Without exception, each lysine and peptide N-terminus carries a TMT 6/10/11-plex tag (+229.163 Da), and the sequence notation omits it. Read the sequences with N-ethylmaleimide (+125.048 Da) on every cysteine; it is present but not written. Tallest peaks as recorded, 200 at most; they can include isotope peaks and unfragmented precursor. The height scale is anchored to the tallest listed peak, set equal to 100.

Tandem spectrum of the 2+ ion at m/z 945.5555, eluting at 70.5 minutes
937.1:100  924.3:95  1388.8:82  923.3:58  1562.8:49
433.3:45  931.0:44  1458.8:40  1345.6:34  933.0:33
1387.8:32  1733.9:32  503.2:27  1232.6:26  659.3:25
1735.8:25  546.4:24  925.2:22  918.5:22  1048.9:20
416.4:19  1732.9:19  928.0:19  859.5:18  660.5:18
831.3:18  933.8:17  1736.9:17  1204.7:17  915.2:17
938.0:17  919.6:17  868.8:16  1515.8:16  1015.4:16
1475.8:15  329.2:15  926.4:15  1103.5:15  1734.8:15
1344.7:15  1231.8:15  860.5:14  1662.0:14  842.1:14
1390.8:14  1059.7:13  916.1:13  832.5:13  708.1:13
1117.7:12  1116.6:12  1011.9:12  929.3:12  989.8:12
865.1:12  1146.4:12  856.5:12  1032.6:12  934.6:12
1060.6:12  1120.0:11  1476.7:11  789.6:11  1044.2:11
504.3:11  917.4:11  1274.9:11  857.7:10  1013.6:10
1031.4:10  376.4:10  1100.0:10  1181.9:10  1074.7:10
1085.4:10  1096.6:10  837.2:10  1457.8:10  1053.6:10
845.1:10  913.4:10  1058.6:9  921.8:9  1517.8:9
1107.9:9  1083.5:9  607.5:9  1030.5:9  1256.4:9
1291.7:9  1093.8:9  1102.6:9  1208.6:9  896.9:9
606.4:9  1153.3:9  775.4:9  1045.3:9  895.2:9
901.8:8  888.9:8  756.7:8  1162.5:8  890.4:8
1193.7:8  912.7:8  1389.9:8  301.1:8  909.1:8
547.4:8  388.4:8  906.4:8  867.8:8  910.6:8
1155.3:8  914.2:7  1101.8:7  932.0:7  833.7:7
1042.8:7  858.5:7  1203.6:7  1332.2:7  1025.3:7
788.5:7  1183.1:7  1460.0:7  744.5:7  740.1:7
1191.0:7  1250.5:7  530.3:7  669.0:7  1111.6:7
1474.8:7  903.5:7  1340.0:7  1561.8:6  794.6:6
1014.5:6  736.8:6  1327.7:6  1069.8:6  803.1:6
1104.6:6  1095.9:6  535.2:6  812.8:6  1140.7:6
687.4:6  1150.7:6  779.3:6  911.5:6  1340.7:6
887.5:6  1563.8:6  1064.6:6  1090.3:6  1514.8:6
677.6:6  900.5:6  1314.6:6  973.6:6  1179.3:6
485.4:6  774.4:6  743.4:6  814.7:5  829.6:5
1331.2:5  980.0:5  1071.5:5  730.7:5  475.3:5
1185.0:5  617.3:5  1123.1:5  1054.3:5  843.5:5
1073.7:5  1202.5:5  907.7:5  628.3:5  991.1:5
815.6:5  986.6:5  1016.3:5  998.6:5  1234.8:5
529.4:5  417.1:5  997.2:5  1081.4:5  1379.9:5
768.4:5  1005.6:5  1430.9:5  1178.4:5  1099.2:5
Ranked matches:
  VSSPSSGSLAELLGK (confident)
Modified residues: only the fixed ones
Molecular formula: C77[13C]8H146N18[15N]2O27
Monoisotopic mass: 1889.0875 Da
Precursor mass error: +4.7 ppm
Share of listed intensity explained: 16%
Backbone bonds with an ion: 13 of 14
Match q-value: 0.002
Protein match: FAST kinase domain-containing protein 4 (Tbrg4, Q91YM4)
Location: 43-57
Neutral mass: 1889.096 Da
Cleavage: one end was not made by the enzyme
Residues whose order the peaks leave open: P4-S5
Marked peaks: 329.2 is b1; 376.4 is y1; 433.3 is y2; 475.3 is a3; 485.4 is b3-18; 503.2 is b3; 504.3 is b3 M+1; 529.4 is y3-17; 546.4 is y3; 547.4 is y3 M+1; 659.3 is y4 or a5; 687.4 is b5; 774.4 is b6; 788.5 is y5; 859.5 is y6; 900.5 is b8-18; 918.5 is b8; 1013.6 is b9-18; 1014.5 is b9-18 M+1; 1059.7 is y8; 1102.6 is b10; 1116.6 is y9; 1231.8 is b11; 1344.7 is b12; 1387.8 is y12; 1457.8 is b13; 1474.8 is y13; 1514.8 is b14; 1561.8 is y14

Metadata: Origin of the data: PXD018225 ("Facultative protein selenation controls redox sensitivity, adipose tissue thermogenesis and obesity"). The origin of the sample is Mus musculus. For digestion, trypsin was used. Peptides were fragmented with CID and the spectra were recorded on LTQ Orbitrap Velos. Low-resolution MS/MS; allow 0.5 m/z on fragment masses.